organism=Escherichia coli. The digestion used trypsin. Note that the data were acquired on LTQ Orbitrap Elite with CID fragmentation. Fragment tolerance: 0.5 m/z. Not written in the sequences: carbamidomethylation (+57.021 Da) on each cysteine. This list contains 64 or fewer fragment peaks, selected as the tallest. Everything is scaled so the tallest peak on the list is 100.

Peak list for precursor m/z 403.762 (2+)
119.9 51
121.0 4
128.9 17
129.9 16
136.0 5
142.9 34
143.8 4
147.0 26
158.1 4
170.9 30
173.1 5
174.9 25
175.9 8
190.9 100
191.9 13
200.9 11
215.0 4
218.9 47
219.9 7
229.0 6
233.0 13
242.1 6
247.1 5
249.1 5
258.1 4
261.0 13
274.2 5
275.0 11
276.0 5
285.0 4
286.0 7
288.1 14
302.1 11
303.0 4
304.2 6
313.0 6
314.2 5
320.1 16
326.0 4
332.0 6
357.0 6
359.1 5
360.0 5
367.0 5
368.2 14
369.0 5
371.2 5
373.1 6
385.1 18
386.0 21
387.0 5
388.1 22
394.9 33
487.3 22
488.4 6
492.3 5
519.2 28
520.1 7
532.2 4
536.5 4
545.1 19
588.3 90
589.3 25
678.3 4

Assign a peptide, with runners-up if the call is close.
1) AFTVIKK | 0.99

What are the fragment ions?
190.9 a2, 588.3 y5, 119.9 imm F, 218.9 b2, 394.9 precursor-H2O²⁺, 147.0 y1, 589.3 y5 iso1, 388.1 y3, 487.3 y4, 320.1 b3, 368.2 y6²⁺, 200.9 b2-H2O, 302.1 b3-H2O, 275.0 y2, 488.4 y4 iso1, 371.2 y3-NH3, 532.2 b5, 258.1 y2-NH3

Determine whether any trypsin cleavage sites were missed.
After K6; 1 in total.